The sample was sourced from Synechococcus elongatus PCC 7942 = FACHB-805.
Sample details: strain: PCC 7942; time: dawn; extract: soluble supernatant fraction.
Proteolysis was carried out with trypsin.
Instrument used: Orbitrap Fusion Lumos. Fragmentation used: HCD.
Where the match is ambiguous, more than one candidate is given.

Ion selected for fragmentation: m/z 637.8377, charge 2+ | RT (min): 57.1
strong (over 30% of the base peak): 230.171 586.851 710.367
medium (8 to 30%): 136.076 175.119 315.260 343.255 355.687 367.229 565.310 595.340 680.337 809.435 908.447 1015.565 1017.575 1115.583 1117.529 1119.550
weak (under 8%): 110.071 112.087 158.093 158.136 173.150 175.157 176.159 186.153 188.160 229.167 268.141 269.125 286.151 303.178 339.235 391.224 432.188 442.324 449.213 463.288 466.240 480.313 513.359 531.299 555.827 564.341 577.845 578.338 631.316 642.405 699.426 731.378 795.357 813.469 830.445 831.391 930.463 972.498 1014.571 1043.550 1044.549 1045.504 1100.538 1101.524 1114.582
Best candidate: (+229.16)-HLDDVYQR
Est. probability: 99%
Modifications: a TMT 6/10/11-plex tag on the N-terminus
Elemental formula: C53[13C]4H88N15[15N]O17
Calculated mass: 1273.6618 Da
Explained intensity: 45%
Cleavages seen: 7 of 7
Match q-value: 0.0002
Neutral mass: 1273.661 Da
Labelled peaks: immonium H (110.071), immonium R-NH3 (112.087), immonium Y (136.076), y1-NH3 (158.093), y1 (175.119), intact tag (230.171), y2-NH3 (286.151), y2 (303.178), a1 (339.235), b4++ (355.687), b1 (367.229), y3-NH3 (449.213), y3 (466.240), b2 (480.313), y4 (565.310), b3 (595.340), y5 (680.337), b4 (710.367), y6 (795.357), b5 (809.435), y7 (908.447), b6 (972.498)